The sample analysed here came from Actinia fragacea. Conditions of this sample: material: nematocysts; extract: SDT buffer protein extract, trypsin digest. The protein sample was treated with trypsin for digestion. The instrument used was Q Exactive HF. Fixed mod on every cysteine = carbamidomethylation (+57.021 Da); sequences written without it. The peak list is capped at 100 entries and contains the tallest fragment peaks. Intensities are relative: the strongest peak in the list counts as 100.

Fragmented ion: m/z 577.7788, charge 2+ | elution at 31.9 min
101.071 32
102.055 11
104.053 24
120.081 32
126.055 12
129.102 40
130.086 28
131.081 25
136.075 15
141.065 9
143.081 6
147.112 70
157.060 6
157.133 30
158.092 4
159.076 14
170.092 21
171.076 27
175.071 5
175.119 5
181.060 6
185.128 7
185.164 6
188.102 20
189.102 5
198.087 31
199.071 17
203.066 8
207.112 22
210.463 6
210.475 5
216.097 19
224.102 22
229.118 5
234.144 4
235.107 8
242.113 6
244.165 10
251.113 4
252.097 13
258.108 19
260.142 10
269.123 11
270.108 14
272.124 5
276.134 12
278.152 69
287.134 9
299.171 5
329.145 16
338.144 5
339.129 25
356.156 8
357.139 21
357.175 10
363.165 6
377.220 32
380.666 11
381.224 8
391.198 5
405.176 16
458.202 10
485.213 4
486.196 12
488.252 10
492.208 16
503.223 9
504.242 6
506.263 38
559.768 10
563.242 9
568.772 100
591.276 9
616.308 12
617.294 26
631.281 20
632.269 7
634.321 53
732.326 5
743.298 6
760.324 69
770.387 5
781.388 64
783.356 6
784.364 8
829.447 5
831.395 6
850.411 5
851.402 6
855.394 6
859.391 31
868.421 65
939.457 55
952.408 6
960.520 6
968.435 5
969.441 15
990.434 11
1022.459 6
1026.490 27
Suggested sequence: QSASFQEVMK
Match confidence: near certain, 99%
Other contenders: none found
Chemical formula: C49H79N13O17S | Calculated mass: 1153.5438 Da | Precursor mass error: -0.6 ppm | Matched intensity: 74% | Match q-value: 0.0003 | Neutral mass: 1153.543 Da | Stretches of unproven order: none
Peak annotations:
| m/z | ion |
|---|---|
| 568.772 | precursor-18^2+ |
| 147.112 | y1 |
| 278.152 | y2 |
| 760.324 | b7-18 |
| 868.421 | y7 |
| 781.388 | y6 |
| 939.457 | y8 |
| 634.321 | y5 |
| 129.102 | y1-18 |
| 506.263 | y4 |
| 377.220 | y3 |
| 120.081 | Imm-F |
| 101.071 | a1 |
| 859.391 | b8-18 |
| 198.087 | b2-18 |
| 130.086 | y1-17 |
| 1026.490 | y9 |
| 617.294 | y5-17 |
| 131.081 | int(SA-28) |
| 104.053 | Imm-M |
| 207.112 | int(SF-28) |
| 357.139 | b4-17 |
| 631.281 | b6-18 |
| 188.102 | a2 |
| 216.097 | b2 |
| 258.108 | int(QE) |
| 199.071 | b2-17 |
| 492.208 | int(SFQE) |
| 405.176 | int(FQE) |
| 270.108 | b3-17 |
| 159.076 | int(SA) |
| 276.134 | int(FQ) |
| 616.308 | y5-18 |
| 990.434 | b9-18 |
| 269.123 | b3-18 |
| 102.055 | Imm-E |
| 357.175 | int(QEV) |
| 488.252 | y4-18 |
| 260.142 | y2-18 |
| 503.223 | b5-18 |
| 141.065 | int(SA-18) |
| 287.134 | b3 |
| 235.107 | int(SF) |
| 356.156 | b4-18 |
| 632.269 | b6-17 |
| 504.242 | int(FQEV) |
| 851.402 | y7-17 |
| 363.165 | int(SFQ) |
| 391.198 | y6^2+ |
| 229.118 | int(EV) |
| 850.411 | y7-18 |